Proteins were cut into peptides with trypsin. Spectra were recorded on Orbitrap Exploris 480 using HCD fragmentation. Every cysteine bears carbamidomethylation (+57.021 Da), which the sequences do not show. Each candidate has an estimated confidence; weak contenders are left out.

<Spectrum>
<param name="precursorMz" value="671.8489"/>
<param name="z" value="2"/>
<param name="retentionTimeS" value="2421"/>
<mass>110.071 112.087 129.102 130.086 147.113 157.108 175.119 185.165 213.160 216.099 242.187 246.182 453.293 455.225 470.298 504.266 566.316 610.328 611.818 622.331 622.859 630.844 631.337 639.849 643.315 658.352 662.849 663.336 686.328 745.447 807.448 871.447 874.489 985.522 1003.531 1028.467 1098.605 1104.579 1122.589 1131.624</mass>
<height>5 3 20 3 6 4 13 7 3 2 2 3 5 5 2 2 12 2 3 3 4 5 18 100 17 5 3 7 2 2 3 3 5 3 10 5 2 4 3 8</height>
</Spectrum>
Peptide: RPGM[+15.9949]INSVPAER
How sure: fairly high
Other contenders: none in contention
Monoisotopic mass: 1341.6823 Da
Mass error: +0.7 ppm
Intensity explained: 48%
Cleavages seen: 3 of 11
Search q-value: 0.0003
Order not fixed by the main ion series: R1-N6, S7-V8, P9-E11
Ion assignments: 175.119 is y1, 658.352 is y6, 871.447 is b8, 157.108 is y1-H2O, 455.225 is y4-NH3, 1122.589 is y11-CH4SO, 807.448 is b8-CH4SO, 1104.579 is b11-CH4SO, 639.849 is prec-CH4SO²⁺, 662.849 is prec-H2O²⁺, 663.336 is prec-NH3²⁺, 112.087 is imm R-NH3